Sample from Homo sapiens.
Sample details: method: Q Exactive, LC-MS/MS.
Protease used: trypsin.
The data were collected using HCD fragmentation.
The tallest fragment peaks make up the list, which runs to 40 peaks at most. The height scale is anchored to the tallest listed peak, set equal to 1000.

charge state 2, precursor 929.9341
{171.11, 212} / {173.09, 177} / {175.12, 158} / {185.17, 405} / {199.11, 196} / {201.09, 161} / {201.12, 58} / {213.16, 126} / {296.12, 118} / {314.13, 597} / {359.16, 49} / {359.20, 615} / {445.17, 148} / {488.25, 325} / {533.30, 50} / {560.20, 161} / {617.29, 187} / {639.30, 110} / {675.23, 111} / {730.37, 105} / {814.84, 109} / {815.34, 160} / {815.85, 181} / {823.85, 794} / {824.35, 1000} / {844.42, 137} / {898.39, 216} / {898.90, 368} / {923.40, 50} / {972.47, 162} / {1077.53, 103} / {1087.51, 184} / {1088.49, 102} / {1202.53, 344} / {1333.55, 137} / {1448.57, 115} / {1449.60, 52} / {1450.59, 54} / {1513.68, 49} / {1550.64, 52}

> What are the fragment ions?
int(PT-CO) (171.11); y1 (175.12); a2 (185.17); int(PT) (199.11); b2 (213.16); int(PTD-H2O) (296.12); int(PTD) (314.13); y3 (359.20); int(PTDM) (445.17); y4 (488.25); int(PTDMN(+0.98)) (560.20); y5 (617.29); int(PTDMN(+0.98)D) (675.23); y6 (730.37); y14-H2O^2 (814.84); y14-NH3^2 (815.34); y14-NH3^2+i (815.85); y14^2 (823.85); y14^2+i (824.35); y7 (844.42); y8 (972.47); y9 (1087.51); y10 (1202.53)

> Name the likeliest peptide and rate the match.
IVPTDMN(+0.98)DQNLEEPSR, probability 98%

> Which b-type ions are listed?
b2.

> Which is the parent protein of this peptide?
Alpha-1,2-mannosyltransferase ALG9 (ALG9, Q9H6U8), residues 511 to 526.